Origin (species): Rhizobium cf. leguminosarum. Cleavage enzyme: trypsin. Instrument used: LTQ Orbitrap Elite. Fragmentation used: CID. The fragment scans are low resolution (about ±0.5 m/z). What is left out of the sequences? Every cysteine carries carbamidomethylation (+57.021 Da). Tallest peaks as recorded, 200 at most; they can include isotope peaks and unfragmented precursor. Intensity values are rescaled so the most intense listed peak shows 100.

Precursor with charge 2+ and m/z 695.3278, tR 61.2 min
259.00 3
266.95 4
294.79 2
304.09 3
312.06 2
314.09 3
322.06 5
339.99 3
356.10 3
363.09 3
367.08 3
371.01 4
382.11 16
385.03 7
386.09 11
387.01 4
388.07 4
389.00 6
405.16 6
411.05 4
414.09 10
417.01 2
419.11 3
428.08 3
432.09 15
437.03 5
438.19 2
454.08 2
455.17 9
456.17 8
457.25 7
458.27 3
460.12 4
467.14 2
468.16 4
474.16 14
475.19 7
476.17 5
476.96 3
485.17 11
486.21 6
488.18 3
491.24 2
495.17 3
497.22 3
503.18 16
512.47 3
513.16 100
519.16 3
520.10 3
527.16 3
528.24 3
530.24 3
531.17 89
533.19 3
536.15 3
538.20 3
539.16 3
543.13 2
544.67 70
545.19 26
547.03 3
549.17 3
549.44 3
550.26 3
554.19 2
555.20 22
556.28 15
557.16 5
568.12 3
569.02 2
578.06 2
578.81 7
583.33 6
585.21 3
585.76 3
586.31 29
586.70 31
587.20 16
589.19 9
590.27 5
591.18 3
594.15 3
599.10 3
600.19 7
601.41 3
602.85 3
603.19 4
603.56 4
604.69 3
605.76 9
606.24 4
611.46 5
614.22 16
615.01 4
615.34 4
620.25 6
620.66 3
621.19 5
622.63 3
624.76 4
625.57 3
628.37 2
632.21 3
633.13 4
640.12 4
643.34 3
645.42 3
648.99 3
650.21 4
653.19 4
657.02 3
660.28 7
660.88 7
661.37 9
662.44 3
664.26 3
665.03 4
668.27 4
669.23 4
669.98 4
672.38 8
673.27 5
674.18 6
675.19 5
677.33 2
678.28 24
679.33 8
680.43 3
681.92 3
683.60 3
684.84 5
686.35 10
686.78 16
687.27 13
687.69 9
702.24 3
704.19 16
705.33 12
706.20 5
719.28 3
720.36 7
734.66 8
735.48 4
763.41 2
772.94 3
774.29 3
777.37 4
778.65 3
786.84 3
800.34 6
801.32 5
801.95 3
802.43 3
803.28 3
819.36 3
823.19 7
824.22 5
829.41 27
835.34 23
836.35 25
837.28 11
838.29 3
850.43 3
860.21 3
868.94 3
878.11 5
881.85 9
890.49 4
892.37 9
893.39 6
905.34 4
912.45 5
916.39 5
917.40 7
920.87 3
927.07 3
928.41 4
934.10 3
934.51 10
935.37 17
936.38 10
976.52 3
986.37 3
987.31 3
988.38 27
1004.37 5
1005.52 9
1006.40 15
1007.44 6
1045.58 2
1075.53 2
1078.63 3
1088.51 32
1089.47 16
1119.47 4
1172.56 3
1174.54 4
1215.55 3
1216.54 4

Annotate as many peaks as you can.
474.16 [y4], 589.19 [y5], 704.19 [y6], 835.34 [y7], 1005.52 [y9], 503.18 [y9^2], 555.20 [b6], 1215.55 [b12], 987.31 [y9-H2O], 988.38 [y9-NH3], 367.08 [b4-H2O], 668.27 [b7-H2O], 590.27 [y5 iso1]

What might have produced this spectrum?
AAELAVMDDPMAR [very strong]

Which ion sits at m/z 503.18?
m/z 503.18 corresponds to y9^2, i.e. the last 9 residues (AVMDDPMAR), charge 2+.